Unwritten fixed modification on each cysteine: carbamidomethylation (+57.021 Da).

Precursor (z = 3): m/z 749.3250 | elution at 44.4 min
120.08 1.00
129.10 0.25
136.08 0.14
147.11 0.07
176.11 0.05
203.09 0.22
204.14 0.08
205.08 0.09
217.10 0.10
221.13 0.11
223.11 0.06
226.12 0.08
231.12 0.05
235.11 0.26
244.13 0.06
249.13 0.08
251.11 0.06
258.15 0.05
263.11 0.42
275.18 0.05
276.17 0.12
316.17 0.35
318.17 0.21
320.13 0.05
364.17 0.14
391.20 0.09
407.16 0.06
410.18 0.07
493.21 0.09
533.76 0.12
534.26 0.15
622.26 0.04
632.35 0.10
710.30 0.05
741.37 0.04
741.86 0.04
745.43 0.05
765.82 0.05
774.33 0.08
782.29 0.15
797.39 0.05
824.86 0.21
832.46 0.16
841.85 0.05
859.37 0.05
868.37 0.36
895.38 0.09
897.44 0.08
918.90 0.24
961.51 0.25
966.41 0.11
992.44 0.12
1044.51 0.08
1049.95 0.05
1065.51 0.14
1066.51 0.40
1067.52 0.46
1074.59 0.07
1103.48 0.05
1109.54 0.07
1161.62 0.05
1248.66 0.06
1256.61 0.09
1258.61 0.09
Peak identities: {"imm. F": 120.08, "b2": 263.11, "y14++": 868.37, "a2": 235.11, "y1-H2O": 129.10, "y15++": 918.90, "y13++": 824.86, "y6": 782.29, "imm. Y": 136.08, "y3": 364.17, "y16++": 992.44, "internal FT-CO": 221.13, "y8": 966.41, "y7": 895.38, "y4": 493.21, "internal FT": 249.13, "y2": 204.14, "y12++": 774.33, "y1": 147.11, "b3": 410.18, "y9": 1103.48, "y17++": 1049.95, "y14-H2O++": 859.37, "y11++": 710.30, "y12-NH3++": 765.82, "y5": 622.26}
Potential peptides:
1) FDFTSTQH(ox)YHAICEECGK, 70%

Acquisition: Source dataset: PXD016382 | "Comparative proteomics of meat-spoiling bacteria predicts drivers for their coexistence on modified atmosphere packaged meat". Experimental condition: material: bacterial cells; medium: meat simulation medium; time: exponential growth phase. Digestion was done with trypsin. Recorded with HCD fragmentation (instrument: Q Exactive HF-X).